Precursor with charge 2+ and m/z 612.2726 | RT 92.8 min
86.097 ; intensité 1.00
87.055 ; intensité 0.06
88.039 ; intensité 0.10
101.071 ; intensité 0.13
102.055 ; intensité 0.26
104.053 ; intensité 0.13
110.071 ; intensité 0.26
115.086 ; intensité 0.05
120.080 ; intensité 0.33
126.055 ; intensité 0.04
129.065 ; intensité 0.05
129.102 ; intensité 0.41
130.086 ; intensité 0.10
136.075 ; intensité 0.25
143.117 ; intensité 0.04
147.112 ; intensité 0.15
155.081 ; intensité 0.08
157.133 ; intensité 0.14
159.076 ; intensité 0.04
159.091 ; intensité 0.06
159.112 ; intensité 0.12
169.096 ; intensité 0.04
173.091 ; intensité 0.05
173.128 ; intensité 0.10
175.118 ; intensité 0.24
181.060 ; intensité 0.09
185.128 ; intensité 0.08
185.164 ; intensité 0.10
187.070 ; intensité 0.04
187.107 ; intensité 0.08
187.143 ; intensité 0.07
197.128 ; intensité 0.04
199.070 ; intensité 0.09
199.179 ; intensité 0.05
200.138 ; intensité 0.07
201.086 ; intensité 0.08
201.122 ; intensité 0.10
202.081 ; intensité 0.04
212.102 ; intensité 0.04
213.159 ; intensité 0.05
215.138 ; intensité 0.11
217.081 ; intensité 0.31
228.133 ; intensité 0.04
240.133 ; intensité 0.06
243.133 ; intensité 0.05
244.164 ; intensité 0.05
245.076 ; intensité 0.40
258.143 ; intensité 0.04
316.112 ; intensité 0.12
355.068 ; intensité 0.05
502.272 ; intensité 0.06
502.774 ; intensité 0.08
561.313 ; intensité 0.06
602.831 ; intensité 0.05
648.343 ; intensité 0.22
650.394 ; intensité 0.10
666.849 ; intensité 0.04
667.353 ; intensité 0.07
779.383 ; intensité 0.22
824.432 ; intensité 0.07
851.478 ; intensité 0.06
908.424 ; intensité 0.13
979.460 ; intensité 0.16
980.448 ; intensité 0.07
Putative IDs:
#1 DEAEMSSWIR (99%)
Mods: none | Calculated mass: 1222.5288 Da | Mass error: +1.5 ppm | Explained intensity: 45% | Source protein: Spectrin beta chain (SPTBN2, A0A671YL46) | Protein positions: 2307-2316 | Taxon: Sparus aurata | Order taken from the database: D1-E2, S7-I9
Fragment ions: 86.097 -> Imm-L/I, 88.039 -> a1, 102.055 -> Imm-E, 104.053 -> Imm-M, 159.091 -> Imm-W, 173.091 -> int EA-CO, 175.118 -> y1, 201.086 -> int EA, 217.081 -> a2, 245.076 -> b2, 316.112 -> b3, 561.313 -> y4, 648.343 -> y5, 779.383 -> y6, 908.424 -> y7, 979.460 -> y8

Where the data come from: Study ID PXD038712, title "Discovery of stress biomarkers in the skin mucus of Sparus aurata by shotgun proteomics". The specimen is from Sparus aurata. The sample: material: skin mucus; treatment: hypoxia. The protease here was trypsin. Spectra were acquired on Q Exactive.